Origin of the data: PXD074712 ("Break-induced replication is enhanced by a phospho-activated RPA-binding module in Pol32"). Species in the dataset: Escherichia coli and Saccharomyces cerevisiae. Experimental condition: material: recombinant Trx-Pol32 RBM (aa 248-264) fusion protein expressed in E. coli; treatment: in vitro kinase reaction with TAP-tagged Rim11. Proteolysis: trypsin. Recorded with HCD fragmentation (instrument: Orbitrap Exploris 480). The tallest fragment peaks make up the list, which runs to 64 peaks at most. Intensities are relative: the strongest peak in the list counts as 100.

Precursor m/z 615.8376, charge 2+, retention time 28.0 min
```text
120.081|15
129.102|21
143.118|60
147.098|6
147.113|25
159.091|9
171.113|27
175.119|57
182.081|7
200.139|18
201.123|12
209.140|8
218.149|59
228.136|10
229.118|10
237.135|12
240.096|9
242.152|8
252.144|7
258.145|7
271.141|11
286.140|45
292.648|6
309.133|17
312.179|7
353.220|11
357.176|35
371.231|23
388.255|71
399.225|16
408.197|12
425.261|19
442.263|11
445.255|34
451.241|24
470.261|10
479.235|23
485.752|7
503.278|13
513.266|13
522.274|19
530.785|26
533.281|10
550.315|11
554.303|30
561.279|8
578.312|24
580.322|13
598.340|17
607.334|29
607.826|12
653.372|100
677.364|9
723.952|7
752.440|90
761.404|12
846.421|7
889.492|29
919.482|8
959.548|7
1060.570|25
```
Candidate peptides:
1) AVGNHVVELHR | 99%
Modifications: none | Calculated mass: 1229.6629 Da | Mass error: -1.8 ppm | Bond coverage: 10 of 10 | Protein match: Ribosomal small subunit pseudouridine synthase A (rsuA, P0AA45) | Location: 192-202 | Taxon: Escherichia coli | Observed mass: 1229.661 Da | Termini: one end was not made by the enzyme
What each peak is: y5 at 653.372, y6 at 752.440, a2 at 143.118, y1 at 175.119, y7^2+ at 445.255, y4 at 554.303, y7 at 889.492, parent-NH3^2+ at 607.334, b2 at 171.113, y9^2+ at 530.785, y9 at 1060.570, b9-H2O^2+ at 451.241, b6 at 578.312, b5 at 479.235, y3 at 425.261, y9-NH3^2+ at 522.274, a3 at 200.139, GNH internal at 309.133, y10^2+ at 580.322, VE-CO internal at 201.123, VGNH internal at 408.197, HV internal at 237.135, VGN internal at 271.141, VE internal at 229.118, b3 at 228.136, b7 at 677.364, b9 at 919.482, HV-CO internal at 209.140, b6-NH3 at 561.279, y2 at 312.179